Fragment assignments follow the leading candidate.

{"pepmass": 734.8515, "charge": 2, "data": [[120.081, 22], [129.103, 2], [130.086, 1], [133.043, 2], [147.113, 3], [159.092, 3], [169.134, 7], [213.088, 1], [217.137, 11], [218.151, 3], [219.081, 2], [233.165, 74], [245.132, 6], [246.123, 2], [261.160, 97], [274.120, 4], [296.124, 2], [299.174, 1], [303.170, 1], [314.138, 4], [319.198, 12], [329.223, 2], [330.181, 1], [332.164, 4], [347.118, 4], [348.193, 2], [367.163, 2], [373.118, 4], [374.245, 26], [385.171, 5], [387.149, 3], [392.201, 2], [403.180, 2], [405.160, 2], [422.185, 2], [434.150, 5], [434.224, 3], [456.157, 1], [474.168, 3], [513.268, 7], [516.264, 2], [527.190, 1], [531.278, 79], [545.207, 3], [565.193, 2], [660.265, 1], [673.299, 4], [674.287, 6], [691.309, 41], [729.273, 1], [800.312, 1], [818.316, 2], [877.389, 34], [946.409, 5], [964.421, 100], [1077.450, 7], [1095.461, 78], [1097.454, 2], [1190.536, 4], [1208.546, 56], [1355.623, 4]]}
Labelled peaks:
mz,ion
120.081,immonium F
129.103,y1-18
130.086,y1-17
133.043,immonium C(cam)
147.113,y1
159.092,immonium W
213.088,int(PD)
217.137,int(LM-28)
218.151,y2
219.081,int(MS)
233.165,a2
245.132,int(LM)
246.123,int(SW-28)
261.160,b2
274.120,int(SW)
319.198,y3
332.164,int(LMS)
347.118,int(WC(cam))
373.118,int(C(cam)PD)
374.245,b3
385.171,int(PDTA)
387.149,int(MSW-18)
392.201,int(FLM)
405.160,int(MSW)
434.150,int(SWC(cam))
434.224,y4
474.168,int(C(cam)PDT)
513.268,y5-18
531.278,y5
565.193,int(MSWC(cam))
673.299,y6-18
674.287,y6-17
691.309,y6
877.389,y7
946.409,y8-18
964.421,y8
1077.450,y9-18
1095.461,y9
1190.536,y10-18
1208.546,y10
1355.623,y11
Sequence: LFLMSWC(cam)PDTAK
Assignment confidence: high, 99%
Elemental formula: C67H101N15O18S2
Theoretical neutral mass: 1467.6890 Da
Mass error: -0.4 ppm
Explained intensity: 95%
Order taken from the database: none

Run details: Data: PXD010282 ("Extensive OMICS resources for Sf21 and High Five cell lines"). Organisms in this study: Spodoptera frugiperda and Trichoplusia ni. Recorded for this sample: strain: High Five; material: cells; extract: tryptic peptides, high pH reversed-phase prefractionated; method: MaxQuant Andromeda peak list, HCD FTMS. Peptides were generated by digestion with trypsin. The peak lists were processed by MaxQuant, which moves fragments of known charge to their 1+ m/z.